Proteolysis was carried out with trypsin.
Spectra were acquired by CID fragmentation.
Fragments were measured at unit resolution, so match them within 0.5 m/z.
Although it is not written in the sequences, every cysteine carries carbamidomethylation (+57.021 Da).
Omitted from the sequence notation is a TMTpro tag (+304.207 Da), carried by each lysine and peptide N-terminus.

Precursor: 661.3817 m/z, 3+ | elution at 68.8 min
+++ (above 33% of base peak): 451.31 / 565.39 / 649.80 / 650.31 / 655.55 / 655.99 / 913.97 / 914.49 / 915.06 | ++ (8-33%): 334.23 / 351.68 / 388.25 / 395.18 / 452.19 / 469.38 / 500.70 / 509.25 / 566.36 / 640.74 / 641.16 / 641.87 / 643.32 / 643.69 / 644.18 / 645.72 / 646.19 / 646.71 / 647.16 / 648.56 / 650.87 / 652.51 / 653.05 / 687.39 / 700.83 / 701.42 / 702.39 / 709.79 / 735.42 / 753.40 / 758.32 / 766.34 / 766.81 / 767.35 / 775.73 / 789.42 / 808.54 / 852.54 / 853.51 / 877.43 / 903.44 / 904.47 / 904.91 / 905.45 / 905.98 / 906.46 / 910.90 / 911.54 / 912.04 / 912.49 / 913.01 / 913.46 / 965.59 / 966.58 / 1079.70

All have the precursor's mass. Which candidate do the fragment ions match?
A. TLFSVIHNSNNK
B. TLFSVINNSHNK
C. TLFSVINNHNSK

Option B.

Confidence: very high, 99%
Labelled peaks:
y2: 565.39
p-H2O^3: 655.55
y1: 451.31
y2 M+1: 566.36
b5: 852.54
y3: 702.39
y3^2: 351.68
b6: 965.59
b5 M+1: 853.51
y4: 789.42
b4-H2O: 735.42
y5: 903.44
b11^2: 766.34
b4: 753.40
y6^2: 509.25
y4^2: 395.18
b7: 1079.70